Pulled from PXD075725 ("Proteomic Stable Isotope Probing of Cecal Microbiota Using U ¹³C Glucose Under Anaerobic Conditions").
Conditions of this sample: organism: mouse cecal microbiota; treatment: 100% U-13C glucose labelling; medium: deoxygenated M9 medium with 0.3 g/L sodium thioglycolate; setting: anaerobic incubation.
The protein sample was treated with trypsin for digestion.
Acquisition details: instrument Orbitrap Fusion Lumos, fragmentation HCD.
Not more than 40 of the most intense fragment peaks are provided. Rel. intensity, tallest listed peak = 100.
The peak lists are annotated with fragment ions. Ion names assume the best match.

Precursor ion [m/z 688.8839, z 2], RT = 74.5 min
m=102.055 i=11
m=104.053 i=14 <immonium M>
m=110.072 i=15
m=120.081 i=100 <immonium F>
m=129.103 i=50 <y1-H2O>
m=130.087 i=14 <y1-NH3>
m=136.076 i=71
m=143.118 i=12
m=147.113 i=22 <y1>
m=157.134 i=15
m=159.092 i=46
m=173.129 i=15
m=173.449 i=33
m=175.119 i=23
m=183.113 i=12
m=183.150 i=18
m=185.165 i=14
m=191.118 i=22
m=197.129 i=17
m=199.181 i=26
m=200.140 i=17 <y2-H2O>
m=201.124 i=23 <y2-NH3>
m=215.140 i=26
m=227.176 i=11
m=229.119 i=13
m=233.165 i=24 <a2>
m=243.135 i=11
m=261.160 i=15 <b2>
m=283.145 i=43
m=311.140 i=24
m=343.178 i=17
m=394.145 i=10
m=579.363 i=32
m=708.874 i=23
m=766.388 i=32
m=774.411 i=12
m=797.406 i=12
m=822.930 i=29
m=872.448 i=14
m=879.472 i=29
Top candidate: LFALDMGALVAGAK
How sure: low
Precursor neutral mass: 1375.753 Da